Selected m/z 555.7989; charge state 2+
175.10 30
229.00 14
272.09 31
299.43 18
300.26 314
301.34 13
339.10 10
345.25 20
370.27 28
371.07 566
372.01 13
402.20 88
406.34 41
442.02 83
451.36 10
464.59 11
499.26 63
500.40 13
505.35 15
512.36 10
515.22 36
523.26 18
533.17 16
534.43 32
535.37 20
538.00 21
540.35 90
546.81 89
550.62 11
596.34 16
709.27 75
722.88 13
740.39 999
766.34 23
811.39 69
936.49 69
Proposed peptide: [Acetyl]-ADAAPQLGK[Acetyl]R
Certainty: 99%
Other contenders: none
PTMs: acetylation on the N-terminus and acetylation on K9
Theoretical neutral mass: 1109.5829 Da
Mass error: +0.3 ppm
Backbone bonds with an ion: 8 of 9
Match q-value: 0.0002
Species: Homo sapiens
Precursor neutral mass: 1109.583 Da
Residues whose order the peaks leave open: P5-Q6
Fragment ions:
- y1, 175.10
- a3, 272.09
- b3, 300.26
- b4, 371.07
- b4 13C, 372.01
- y3, 402.20
- y7^2, 406.34
- y8^2, 442.02
- y9^2, 499.26
- y4, 515.22
- parent-H2O^2, 546.81
- b7, 709.27
- y6, 740.39
- b8, 766.34
- y7, 811.39
- b9, 936.49

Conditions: Organism(s): Homo sapiens. The sample: material: cells; health: high grade serous ovarian cancer; extract: acetyl-lysine peptide enrichment (acetylome); multiplexed conditions: cell line pairs (platinum-sensitive and resistant), carboplatin 8 h, 24 h or vehicle, plus bridge channel. Digestion enzyme: trypsin. Instrument: Orbitrap Fusion (fragmentation by CID). Fragment masses are of low resolution, good to about 0.5 m/z.